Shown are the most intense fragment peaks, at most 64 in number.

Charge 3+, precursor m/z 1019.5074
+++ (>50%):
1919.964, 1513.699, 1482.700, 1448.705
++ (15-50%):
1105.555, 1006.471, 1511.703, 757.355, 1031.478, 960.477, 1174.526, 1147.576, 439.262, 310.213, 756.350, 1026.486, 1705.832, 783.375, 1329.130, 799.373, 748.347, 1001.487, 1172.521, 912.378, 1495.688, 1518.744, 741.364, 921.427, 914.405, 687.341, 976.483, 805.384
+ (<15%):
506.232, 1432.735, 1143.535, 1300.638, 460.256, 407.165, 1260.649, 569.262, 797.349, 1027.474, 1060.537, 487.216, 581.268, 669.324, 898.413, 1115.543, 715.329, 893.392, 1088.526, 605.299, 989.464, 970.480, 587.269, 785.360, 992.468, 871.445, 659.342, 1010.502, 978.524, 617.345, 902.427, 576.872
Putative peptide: YAAISQDSGLVPIVEPEIM[+15.9949]LDGEH[+15.9949]GIDR
How sure: 35%
Other candidates: something else - 65%
Peaks accounted for: 310.213 (int. LVP), 460.256 (y4), 748.347 (y13-18^2), 757.355 (y13^2), 799.373 (y7), 893.392 (b9), 914.405 (y8), 976.483 (y17^2), 989.464 (b10-17), 1006.471 (b10), 1027.474 (y9), 1088.526 (b11-17), 1105.555 (b11), 1174.526 (y10), 1495.688 (y13-18), 1513.699 (y13)

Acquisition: Sample species: Arabidopsis thaliana. Conditions of this sample: strain: Col-0; time: 2.5 weeks growth; medium: soil, 16 hour photoperiod. The peptides come from proteins digested with trypsin. The spectra were recorded on Q Exactive.